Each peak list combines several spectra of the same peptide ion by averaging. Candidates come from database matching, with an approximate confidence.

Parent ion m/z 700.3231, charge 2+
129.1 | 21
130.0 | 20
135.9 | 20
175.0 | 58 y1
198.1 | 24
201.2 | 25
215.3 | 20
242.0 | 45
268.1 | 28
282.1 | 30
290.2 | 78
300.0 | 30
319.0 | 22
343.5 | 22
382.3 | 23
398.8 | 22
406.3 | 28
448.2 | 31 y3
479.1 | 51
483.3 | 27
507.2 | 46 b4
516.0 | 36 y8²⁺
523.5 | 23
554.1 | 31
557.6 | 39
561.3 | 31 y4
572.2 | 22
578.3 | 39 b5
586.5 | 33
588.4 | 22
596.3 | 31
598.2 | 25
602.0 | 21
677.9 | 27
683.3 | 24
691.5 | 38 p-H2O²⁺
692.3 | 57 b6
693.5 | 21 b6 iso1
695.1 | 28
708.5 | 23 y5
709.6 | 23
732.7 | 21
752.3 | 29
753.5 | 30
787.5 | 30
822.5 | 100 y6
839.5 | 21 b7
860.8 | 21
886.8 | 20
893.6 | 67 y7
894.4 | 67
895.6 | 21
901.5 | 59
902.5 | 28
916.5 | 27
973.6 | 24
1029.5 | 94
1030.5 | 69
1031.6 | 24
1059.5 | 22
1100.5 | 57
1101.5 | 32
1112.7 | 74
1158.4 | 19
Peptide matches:
- Q[Gln->pyro-Glu]EEHANFISWR	0.99
Formula: C63H86N18O19
Calculated mass: 1398.6317 Da
Share of listed intensity explained: 25%
Bond coverage: 7 of 10
Protein match: Peptidoglycan D,D-transpeptidase FtsI (ftsI, P0AD68)
Protein positions: 13-23

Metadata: Taxon: Escherichia coli. Frag. method: HCD. The fragment scans are low resolution (about ±0.5 m/z).